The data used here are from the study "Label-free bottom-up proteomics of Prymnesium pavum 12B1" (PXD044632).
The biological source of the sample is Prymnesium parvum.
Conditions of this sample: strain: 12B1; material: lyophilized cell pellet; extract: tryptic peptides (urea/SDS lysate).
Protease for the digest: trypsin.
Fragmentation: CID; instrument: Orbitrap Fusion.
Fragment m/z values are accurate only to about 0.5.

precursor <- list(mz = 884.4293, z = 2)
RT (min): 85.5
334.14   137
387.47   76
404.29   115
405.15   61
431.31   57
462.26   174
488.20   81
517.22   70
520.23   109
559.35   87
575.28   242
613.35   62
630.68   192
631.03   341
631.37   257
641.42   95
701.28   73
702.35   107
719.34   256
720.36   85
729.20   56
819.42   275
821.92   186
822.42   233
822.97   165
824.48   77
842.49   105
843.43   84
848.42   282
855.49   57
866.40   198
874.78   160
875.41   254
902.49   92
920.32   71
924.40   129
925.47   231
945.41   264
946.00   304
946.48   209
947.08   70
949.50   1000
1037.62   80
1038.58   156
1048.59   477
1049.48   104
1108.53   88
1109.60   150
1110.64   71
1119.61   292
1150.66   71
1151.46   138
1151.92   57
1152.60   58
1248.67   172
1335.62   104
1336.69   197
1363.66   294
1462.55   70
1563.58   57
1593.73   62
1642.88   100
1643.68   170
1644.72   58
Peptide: LGAYDEAVTEC(+57.02)ATVLR
Chance of being right: 0.99
Molecular formula: C75H122N20O27S
Calculated monoisotopic mass: 1766.8509 Da
Share of listed intensity explained: 44%
Bond coverage: 11 of 15
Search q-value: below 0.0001
Residues whose order the peaks leave open: L1-Y4, V14-L15
Fragment matches: 387.47 [y3]; 488.20 [y4]; 520.23 [b5]; 559.35 [y5]; 631.37 [b6-H2O]; 701.28 [y6-H2O]; 702.35 [b7-H2O or y6-NH3]; 719.34 [y6]; 720.36 [b7]; 819.42 [b8]; 848.42 [y7]; 875.41 [precursor-H2O(2+)]; 902.49 [b9-H2O]; 920.32 [b9]; 949.50 [y8]; 1048.59 [y9]; 1119.61 [y10]; 1248.67 [y11]; 1363.66 [y12]; 1462.55 [b14-H2O]; 1593.73 [b15]